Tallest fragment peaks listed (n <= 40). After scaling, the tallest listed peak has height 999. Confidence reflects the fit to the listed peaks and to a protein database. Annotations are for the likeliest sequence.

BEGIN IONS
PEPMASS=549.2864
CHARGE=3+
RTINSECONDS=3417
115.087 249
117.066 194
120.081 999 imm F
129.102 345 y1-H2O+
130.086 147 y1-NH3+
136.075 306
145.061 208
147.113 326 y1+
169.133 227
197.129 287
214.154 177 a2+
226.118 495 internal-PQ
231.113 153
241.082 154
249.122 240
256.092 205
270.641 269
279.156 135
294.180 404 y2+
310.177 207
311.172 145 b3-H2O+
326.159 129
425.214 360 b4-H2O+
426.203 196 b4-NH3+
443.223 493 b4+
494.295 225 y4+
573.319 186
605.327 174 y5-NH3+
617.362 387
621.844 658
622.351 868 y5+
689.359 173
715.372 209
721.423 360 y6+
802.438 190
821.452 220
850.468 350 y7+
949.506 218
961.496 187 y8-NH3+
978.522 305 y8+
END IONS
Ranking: {"QLSNPQQEVQSIFK": "90%"}
Formula: C72H116N20O24
Backbone bonds with an ion: 8 of 13
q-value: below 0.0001
Taxon: Bos taurus
Neutral mass: 1644.837 Da
Order not shown by the fragments: Q1-N4, P5-Q6, S11-I12

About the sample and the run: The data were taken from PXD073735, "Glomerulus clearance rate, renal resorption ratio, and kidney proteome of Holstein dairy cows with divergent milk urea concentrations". Species sampled: Bos taurus. The sample: strain: German Holstein; material: kidney cortex and medulla; medium: total mixed ration, 15% crude protein. Digestion of the proteins employed trypsin. Measurements were performed with Q Exactive HF as the instrument.